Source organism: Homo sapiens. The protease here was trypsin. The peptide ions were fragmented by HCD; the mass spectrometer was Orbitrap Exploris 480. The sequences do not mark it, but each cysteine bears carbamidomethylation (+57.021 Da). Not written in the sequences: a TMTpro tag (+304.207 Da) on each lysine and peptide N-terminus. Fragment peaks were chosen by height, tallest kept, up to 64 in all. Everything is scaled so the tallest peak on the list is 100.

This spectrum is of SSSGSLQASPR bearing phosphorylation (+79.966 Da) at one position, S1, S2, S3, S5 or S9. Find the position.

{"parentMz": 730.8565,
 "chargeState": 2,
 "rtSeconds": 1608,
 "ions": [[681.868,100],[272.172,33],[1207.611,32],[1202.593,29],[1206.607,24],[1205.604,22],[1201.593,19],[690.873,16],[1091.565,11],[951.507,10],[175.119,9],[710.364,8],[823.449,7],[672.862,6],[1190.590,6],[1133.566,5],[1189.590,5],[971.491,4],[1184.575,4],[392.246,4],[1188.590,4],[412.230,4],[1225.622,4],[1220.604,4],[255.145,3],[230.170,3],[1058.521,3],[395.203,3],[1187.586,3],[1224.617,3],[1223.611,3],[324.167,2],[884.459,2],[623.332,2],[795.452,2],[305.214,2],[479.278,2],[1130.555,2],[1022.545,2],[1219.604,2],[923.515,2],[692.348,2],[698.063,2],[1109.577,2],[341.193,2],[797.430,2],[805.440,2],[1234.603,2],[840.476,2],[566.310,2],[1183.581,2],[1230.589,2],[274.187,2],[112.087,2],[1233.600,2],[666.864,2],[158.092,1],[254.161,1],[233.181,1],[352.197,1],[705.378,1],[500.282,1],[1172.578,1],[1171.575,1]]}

The ion evidence from b5 at 710.364, b6 at 823.449 and b7 at 951.507 matches a modified S9 and not a modification on S5. The ion evidence from b5 at 710.364, b6 at 823.449 and b7 at 951.507 matches a modified S9 and not a modification on S3. Ion(s) b5 at 710.364, b6 at 823.449 and b7 at 951.507: match for S9, no match for S2. The residue carrying it is S9: SSSGSLQAS(+79.97)PR.

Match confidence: 99%
Matched peaks: 112.087 immonium R-NH3; 158.092 y1-NH3; 175.119 y1; 254.161 y2-H2O; 255.145 y2-NH3; 272.172 y2; 305.214 intact tag; 341.193 y3-H3PO4; 392.246 b1; 412.230 y4-H3PO4; 479.278 b2; 566.310 b3; 623.332 b4; 681.868 precursor-H3PO4++; 692.348 b5-H2O; 710.364 b5; 795.452 a6; 797.430 y8-H3PO4; 805.440 b6-H2O; 823.449 b6; 884.459 y9-H3PO4; 923.515 a7; 951.507 b7; 971.491 y10-H3PO4; 1022.545 b8; 1091.565 b9-H3PO4